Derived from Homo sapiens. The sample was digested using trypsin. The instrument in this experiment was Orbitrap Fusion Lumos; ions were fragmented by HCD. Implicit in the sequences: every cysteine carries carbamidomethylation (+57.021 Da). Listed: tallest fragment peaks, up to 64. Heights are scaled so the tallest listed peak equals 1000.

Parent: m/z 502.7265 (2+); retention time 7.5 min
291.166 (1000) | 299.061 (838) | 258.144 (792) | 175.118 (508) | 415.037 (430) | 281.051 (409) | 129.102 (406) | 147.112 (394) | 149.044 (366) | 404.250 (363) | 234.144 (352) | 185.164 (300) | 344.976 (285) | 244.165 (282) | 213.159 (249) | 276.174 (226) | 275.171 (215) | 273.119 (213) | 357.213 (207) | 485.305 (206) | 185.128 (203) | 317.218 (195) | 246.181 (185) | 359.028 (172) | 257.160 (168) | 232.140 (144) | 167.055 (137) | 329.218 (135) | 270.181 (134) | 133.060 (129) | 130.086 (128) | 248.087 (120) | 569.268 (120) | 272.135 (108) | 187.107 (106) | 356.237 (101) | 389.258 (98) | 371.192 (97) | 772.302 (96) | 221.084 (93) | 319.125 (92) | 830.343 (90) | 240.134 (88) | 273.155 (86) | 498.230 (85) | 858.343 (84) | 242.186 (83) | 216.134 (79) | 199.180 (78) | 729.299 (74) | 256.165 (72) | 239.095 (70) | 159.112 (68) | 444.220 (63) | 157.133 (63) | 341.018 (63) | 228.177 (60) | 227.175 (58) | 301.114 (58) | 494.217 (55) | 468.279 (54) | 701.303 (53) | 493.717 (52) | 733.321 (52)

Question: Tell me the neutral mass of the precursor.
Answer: 1003.438 Da [(m/z − 1.00728) × 2].

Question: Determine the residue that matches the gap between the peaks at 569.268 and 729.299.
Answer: The peaks are 160.031 apart, matching cysteine (C) with carbamidomethylation with residue mass 160.031.

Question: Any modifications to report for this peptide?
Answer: No, none to report.

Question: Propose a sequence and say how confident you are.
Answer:
1. RDPEACEK [99%]

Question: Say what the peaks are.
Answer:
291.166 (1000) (n/a) | 299.061 (838) (n/a) | 258.144 (792) (y2-H2O) | 175.118 (508) (n/a) | 415.037 (430) (n/a) | 281.051 (409) (n/a) | 129.102 (406) (y1-H2O) | 147.112 (394) (y1) | 149.044 (366) (n/a) | 404.250 (363) (n/a) | 234.144 (352) (n/a) | 185.164 (300) (n/a) | 344.976 (285) (n/a) | 244.165 (282) (n/a) | 213.159 (249) (n/a) | 276.174 (226) (n/a) | 275.171 (215) (n/a) | 273.119 (213) (n/a) | 357.213 (207) (n/a) | 485.305 (206) (n/a) | 185.128 (203) (n/a) | 317.218 (195) (n/a) | 246.181 (185) (n/a) | 359.028 (172) (n/a) | 257.160 (168) (n/a) | 232.140 (144) (n/a) | 167.055 (137) (n/a) | 329.218 (135) (n/a) | 270.181 (134) (n/a) | 133.060 (129) (n/a) | 130.086 (128) (y1-NH3) | 248.087 (120) (n/a) | 569.268 (120) (b5) | 272.135 (108) (b2) | 187.107 (106) (n/a) | 356.237 (101) (n/a) | 389.258 (98) (n/a) | 371.192 (97) (n/a) | 772.302 (96) (n/a) | 221.084 (93) (n/a) | 319.125 (92) (n/a) | 830.343 (90) (y7-H2O) | 240.134 (88) (n/a) | 273.155 (86) (n/a) | 498.230 (85) (b4) | 858.343 (84) (b7) | 242.186 (83) (n/a) | 216.134 (79) (n/a) | 199.180 (78) (n/a) | 729.299 (74) (b6) | 256.165 (72) (n/a) | 239.095 (70) (n/a) | 159.112 (68) (n/a) | 444.220 (63) (n/a) | 157.133 (63) (n/a) | 341.018 (63) (n/a) | 228.177 (60) (n/a) | 227.175 (58) (n/a) | 301.114 (58) (n/a) | 494.217 (55) (precursor-NH3²⁺) | 468.279 (54) (n/a) | 701.303 (53) (a6) | 493.717 (52) (precursor-H2O²⁺) | 733.321 (52) (y6)

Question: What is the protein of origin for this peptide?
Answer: Transducin beta-like protein 3 (TBL3, Q12788), residues 691 to 698.

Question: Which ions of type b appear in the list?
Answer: b2, b4, b5, b6 and b7.

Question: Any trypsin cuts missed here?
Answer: 1, C-terminal to R1.

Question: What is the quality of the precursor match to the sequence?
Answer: The calculated value is m/z 502.7269, and the resulting error is -0.8 ppm.